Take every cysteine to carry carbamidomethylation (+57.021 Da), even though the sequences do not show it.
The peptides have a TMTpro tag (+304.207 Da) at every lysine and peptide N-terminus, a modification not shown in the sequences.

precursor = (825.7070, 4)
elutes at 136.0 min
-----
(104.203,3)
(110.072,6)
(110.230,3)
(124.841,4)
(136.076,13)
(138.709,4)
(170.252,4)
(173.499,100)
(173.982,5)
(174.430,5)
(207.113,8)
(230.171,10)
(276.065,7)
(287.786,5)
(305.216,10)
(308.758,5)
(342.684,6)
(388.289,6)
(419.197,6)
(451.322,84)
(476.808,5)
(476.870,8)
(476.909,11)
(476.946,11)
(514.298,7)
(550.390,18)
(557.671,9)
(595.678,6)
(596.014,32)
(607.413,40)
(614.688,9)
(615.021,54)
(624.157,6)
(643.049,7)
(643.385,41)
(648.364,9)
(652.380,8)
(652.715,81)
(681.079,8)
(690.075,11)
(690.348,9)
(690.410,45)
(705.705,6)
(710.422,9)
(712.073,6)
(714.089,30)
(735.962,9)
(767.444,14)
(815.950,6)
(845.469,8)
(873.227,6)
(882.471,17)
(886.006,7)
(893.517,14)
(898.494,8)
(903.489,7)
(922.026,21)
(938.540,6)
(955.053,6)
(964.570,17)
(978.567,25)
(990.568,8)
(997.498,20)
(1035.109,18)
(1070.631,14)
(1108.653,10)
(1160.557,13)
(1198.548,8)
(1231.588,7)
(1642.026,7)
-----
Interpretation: GKDKEAEDGIIAYDDCGVK
Chance of being right: 99%
Other candidates: n/a
Formula: C119[13C]28H239N27[15N]8O46S
Monoisotopic mass: 3298.7861 Da
Bonds covered: 13 of 18
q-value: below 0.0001
Taxon: Mus musculus
Residues the ladder does not order: G1-E5, A6-E7
Assignments: 136.076: imm. Y, 276.065: internal-DC, 305.216: intact tag, 451.322: y1+, 550.390: y2+, 557.671: b7+++, 596.014: b8+++, 607.413: y3+, 615.021: b9+++, 652.715: b10+++, 690.410: b11+++, 714.089: b12+++, 735.962: b5++, 767.444: y4+, 882.471: y5+, 893.517: b8++, 922.026: b9++, 978.567: b10++, 997.498: y6+, 1035.109: b11++, 1070.631: b12++, 1160.557: y7+

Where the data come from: Source organism: Mus musculus. The peptides result from digestion with trypsin. Fragmentation: HCD; instrument: Orbitrap Fusion.